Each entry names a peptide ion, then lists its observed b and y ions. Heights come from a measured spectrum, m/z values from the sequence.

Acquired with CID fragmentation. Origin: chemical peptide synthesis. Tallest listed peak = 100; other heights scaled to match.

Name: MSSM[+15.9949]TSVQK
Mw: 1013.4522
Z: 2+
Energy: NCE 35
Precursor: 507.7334
peak_list:
  147.113: 11  # y1
  219.080: 26  # b2
  231.140: 3  # y4(2+)
  275.171: 18  # y2
  306.112: 5  # b3
  355.181: 13  # y6(2+)
  374.240: 16  # y3
  398.697: 50  # y7(2+)
  442.213: 39  # y8(2+)
  453.147: 29  # b4
  461.272: 39  # y4
  554.195: 13  # b5
  562.320: 34  # y5
  641.227: 18  # b6
  709.355: 18  # y6
  740.295: 13  # b7
  796.387: 100  # y7
  868.354: 32  # b8
  883.419: 79  # y8

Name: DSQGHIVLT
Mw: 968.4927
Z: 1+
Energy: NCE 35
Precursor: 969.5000
peak_list:
  525.205: 20  # b5
  582.361: 2  # y5
  638.289: 59  # b6
  639.382: 4  # y6
  737.358: 88  # b7
  767.441: 1  # y7
  850.442: 100  # b8
  854.473: 7  # y8

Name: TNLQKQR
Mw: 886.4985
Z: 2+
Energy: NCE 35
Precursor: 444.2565
peak_list:
  175.119: 25  # y1
  216.098: 87  # b2
  280.169: 2  # y4(2+)
  303.178: 71  # y2
  329.182: 32  # b3
  336.711: 62  # y5(2+)
  357.201: 2  # b6(2+)
  393.733: 58  # y6(2+)
  431.272: 74  # y3
  457.241: 12  # b4
  559.331: 100  # y4
  585.336: 5  # b5
  672.415: 93  # y5
  713.394: 15  # b6
  786.458: 2  # y6

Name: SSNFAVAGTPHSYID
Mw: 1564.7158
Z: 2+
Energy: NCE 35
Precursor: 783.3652
peak_list:
  247.129: 2  # y2
  410.192: 2  # y3
  416.695: 2  # y7(2+)
  436.183: 8  # b4
  497.224: 5  # y4
  507.220: 14  # b5
  530.259: 2  # y10(2+)
  535.257: 14  # b11(2+)
  565.777: 7  # y11(2+)
  578.773: 10  # b12(2+)
  606.288: 29  # b6
  634.283: 8  # y5
  639.312: 4  # y12(2+)
  660.304: 39  # b13(2+)
  677.325: 25  # b7
  696.333: 11  # y13(2+)
  716.846: 100  # b14(2+)
  731.336: 53  # y6
  734.347: 19  # b8
  832.384: 22  # y7
  835.394: 18  # b9
  889.405: 53  # y8
  932.447: 6  # b10
  960.442: 67  # y9
  1059.510: 24  # y10
  1069.506: 6  # b11
  1130.548: 14  # y11
  1156.538: 4  # b12
  1277.616: 2  # y12
  1319.601: 10  # b13

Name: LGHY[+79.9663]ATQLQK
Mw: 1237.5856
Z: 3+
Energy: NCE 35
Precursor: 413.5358
peak_list:
  147.113: 15  # y1
  194.631: 3  # y3(2+)
  258.661: 14  # y4(2+)
  275.171: 5  # y2
  276.104: 3  # b4(2+)
  308.172: 12  # b3
  309.184: 9  # y5(2+)
  311.623: 15  # b5(2+)
  344.703: 2  # y6(2+)
  362.147: 18  # b6(2+)
  388.255: 51  # y3
  426.176: 18  # b7(2+)
  466.218: 4  # y7(2+)
  482.718: 15  # b8(2+)
  516.314: 28  # y4
  534.747: 4  # y8(2+)
  546.747: 19  # b9(2+)
  551.201: 4  # b4
  563.258: 100  # y9(2+)
  617.362: 18  # y5
  622.238: 11  # b5
  688.399: 2  # y6
  723.286: 7  # b6
  851.345: 8  # b7
  931.428: 1  # y7
  964.429: 3  # b8

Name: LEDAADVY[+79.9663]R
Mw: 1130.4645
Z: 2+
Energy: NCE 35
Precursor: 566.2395
peak_list:
  175.119: 1  # y1
  243.134: 28  # b2
  316.626: 3  # y4(2+)
  358.161: 21  # b3
  387.663: 3  # y6(2+)
  418.149: 25  # y2
  429.198: 15  # b4
  445.176: 3  # y7(2+)
  500.235: 20  # b5
  509.698: 6  # y8(2+)
  517.217: 21  # y3
  615.262: 11  # b6
  632.244: 61  # y4
  703.281: 53  # y5
  714.330: 11  # b7
  774.318: 38  # y6
  889.345: 100  # y7
  957.360: 2  # b8
  1018.388: 2  # y8

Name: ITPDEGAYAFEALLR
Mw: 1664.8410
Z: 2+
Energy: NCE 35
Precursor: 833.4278
peak_list:
  472.324: 2  # y4
  601.367: 2  # y5
  684.320: 1  # b7
  726.362: 100  # y13(2+)
  748.435: 4  # y6
  776.886: 2  # y14(2+)
  819.472: 4  # y7
  918.420: 2  # b9
  982.536: 7  # y8
  1053.573: 1  # y9
  1110.594: 4  # y10
  1239.637: 2  # y11
  1451.717: 3  # y13